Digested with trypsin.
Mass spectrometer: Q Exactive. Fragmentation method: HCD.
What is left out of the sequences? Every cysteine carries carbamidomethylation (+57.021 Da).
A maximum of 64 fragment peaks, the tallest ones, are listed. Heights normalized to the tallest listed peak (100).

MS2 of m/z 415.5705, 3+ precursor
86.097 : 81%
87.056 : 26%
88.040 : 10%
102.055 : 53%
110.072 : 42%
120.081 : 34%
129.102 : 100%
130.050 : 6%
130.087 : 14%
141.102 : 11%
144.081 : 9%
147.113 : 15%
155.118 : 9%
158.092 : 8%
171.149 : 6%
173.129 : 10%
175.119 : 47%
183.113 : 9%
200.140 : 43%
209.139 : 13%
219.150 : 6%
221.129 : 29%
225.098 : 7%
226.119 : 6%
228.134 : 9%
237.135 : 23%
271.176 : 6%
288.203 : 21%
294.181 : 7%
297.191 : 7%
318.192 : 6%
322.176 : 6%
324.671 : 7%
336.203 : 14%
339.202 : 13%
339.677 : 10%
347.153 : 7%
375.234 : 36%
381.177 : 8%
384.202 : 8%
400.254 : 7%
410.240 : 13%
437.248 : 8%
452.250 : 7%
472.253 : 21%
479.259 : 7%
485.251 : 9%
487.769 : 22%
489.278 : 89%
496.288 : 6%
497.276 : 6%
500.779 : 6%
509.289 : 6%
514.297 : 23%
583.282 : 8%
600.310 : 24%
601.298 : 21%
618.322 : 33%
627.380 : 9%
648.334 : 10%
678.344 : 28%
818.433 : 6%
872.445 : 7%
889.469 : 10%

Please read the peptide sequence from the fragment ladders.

The precursor is at m/z 415.5705, its charge is 3+, and its neutral mass is 1243.690 Da.

y ladder from the C-terminus, baseline water + proton = 19.018:
y1 175.119: +156.101 = R
y2 288.203: +113.084 = L/I
y3 375.234: +87.031 = S
y4 489.278: +114.044 = N
y5 618.322: +129.044 = E
y7 818.433: +200.111 = a gap that could be L/I + S, or T + V
y8 889.469: +71.036 = A
MH+ exceeds the last y ion by 355.23, corresponding to a stretch of undetermined residues

b series from the N-terminal end, starting value H+ (1.007):
b2 228.134: +227.127 = a gap that could be A + R, or L/I + N, or Q + V
b? 514.297: +286.163 = a stretch of undetermined residues
b? 627.380: +113.083 = L/I

Across the two ladders, b 228.134 to the complement of y 889.469: 128.10 = K
Across the two ladders, b 514.297 to the complement of y 818.433: 87.03 = S

From these steps alone: {227.127}KASLENSLR. Read L as L or I.

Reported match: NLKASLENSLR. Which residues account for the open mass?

- NL: calculated 227.127, observed 227.127
Peptide mass: 1243.688 Da (calculated).

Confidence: high, 99%
Fragment ions:
489.278 y4
86.097 immonium L/I
102.055 immonium E
175.119 y1
200.140 a2
375.234 y3
618.322 y5
87.056 a1
600.310 y5-H2O
514.297 b5
601.298 y5-NH3
472.253 y4-NH3
288.203 y2
339.202 b3-NH3
410.240 b4-NH3
889.469 y8
627.380 b6
228.134 b2
158.092 y1-NH3
479.259 b9++
872.445 y8-NH3
400.254 internal LKAS
818.433 y7
509.289 y9++
496.288 b5-H2O
271.176 y2-NH3
497.276 b5-NH3
500.779 y9-NH3++